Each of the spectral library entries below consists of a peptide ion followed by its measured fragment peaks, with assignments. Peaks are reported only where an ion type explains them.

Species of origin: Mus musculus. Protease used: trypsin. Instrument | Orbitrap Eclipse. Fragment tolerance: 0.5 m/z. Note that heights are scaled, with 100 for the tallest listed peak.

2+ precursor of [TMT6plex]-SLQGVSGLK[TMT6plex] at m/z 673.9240
789.52 (100) "y6"
633.42 (98) "y4"
376.26 (87) "y1"
317.23 (86) "b1"
615.41 (73) "b4"
558.43 (72) "b3"
430.25 (68) "b2"
714.55 (60) "b5"
917.62 (55) "y7"
546.35 (39) "y3"
664.77 (37) "p-H2O^2"
1030.67 (36) "y8"
858.42 (32) "b7"
900.55 (30) "y7-NH3"
402.30 (29) "a2"
530.32 (23) "a3"
801.58 (23) "b6"
732.44 (22) "y5"
971.63 (20) "b8"
489.41 (18) "y2"
289.21 (18) "a1"
634.40 (14) "y4 M+1"
359.20 (12) "y1-NH3"
431.25 (10) "b2 M+1"
412.31 (10) "b2-H2O"
773.43 (7) "a6"
547.27 (6) "y3 M+1"
Confidence: very strong, 99%

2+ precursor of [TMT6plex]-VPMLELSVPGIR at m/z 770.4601
1211.77 (100) "y11"
301.27 (45) "a1"
329.27 (39) "b1"
425.27 (13) "y4-NH3"
741.55 (12) "y7"
442.33 (11) "y4"
1212.81 (8) "y11 M+1"
983.56 (7) "y9"
799.44 (7) "b5"
999.69 (6) "b7"
628.45 (5) "y6"
870.46 (5) "y8"
981.58 (4) "b7-H2O"
1114.61 (4) "y10"
557.41 (4) "b3"
1080.73 (3) "b8-H2O"
541.33 (3) "y5"
670.38 (3) "b4"
1193.67 (3) "y11-H2O"
1098.68 (3) "b8"
912.48 (3) "b6"
443.26 (2) "y4 M+1"
984.58 (1) "y9 M+1"
Confidence: very strong, 99%